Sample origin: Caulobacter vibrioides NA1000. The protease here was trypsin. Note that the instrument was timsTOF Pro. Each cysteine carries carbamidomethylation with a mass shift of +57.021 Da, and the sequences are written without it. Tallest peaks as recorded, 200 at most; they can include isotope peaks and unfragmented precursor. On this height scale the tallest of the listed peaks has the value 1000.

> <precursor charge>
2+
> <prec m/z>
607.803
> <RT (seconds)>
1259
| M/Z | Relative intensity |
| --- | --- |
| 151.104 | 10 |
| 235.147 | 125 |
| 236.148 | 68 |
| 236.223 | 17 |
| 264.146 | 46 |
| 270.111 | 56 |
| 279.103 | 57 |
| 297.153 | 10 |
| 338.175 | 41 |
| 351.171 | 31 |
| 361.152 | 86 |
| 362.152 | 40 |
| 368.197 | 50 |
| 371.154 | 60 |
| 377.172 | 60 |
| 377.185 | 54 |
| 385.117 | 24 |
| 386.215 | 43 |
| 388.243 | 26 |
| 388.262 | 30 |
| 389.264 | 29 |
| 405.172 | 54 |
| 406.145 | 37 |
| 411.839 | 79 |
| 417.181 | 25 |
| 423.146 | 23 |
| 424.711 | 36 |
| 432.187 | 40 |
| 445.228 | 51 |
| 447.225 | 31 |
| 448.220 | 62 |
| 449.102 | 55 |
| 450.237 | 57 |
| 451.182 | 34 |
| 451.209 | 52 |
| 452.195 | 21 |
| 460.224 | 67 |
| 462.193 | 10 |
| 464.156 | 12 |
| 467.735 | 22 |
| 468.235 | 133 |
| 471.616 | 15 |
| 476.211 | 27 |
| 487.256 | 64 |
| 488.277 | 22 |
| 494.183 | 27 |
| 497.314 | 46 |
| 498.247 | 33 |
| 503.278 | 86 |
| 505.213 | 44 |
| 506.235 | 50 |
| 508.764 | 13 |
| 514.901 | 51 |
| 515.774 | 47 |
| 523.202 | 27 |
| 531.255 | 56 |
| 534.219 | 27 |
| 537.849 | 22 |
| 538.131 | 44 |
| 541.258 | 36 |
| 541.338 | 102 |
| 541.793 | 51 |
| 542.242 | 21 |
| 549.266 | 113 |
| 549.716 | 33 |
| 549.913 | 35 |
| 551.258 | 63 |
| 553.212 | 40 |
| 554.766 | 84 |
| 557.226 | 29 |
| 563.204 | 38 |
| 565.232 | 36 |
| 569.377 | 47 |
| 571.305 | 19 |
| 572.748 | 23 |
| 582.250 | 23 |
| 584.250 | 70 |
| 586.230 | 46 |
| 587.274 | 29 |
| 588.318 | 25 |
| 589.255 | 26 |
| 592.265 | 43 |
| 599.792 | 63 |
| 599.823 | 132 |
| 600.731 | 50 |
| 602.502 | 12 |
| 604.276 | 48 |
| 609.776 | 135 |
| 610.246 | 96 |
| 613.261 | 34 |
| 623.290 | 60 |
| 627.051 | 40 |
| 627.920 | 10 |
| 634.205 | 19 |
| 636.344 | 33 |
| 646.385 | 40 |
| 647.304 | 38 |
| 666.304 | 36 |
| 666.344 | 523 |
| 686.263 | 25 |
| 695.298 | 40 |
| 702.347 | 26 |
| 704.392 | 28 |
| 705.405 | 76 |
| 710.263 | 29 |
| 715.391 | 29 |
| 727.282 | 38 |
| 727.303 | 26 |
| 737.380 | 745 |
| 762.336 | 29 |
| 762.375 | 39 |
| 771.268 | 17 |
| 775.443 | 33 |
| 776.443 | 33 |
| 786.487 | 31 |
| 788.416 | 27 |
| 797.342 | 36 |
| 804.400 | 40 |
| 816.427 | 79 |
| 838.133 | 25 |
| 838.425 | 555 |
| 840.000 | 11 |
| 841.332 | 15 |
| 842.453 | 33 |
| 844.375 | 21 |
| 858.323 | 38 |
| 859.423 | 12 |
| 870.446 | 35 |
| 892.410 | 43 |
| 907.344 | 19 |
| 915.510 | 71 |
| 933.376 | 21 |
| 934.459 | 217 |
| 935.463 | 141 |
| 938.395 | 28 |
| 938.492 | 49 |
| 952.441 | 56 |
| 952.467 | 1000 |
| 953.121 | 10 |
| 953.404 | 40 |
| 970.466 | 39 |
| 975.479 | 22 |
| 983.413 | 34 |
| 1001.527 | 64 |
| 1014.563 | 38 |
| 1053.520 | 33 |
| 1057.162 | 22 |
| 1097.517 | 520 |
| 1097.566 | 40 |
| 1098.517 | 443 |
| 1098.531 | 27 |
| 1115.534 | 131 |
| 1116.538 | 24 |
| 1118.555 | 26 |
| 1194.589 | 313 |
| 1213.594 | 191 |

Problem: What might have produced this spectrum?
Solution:
1) VYNTAYDQLK | secure

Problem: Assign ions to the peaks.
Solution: 235.147 is a2, 377.185 is b3, 388.262 is y3, 451.182 is int(TAYD), 460.224 is b4-H2O, 467.735 is y8-H2O 2+, 468.235 is y8-NH3 2+, 503.278 is y4, 531.255 is b5-H2O, 549.266 is b5, 666.344 is y5, 695.298 is b6-NH3, 737.380 is y6, 838.425 is y7, 934.459 is y8-H2O, 935.463 is y8-H2O isotope, 938.395 is b8-NH3, 952.467 is y8, 1097.517 is y9-H2O, 1098.517 is y9-H2O isotope, 1115.534 is y9, 1116.538 is y9 isotope

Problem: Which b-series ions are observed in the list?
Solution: b3 and b5.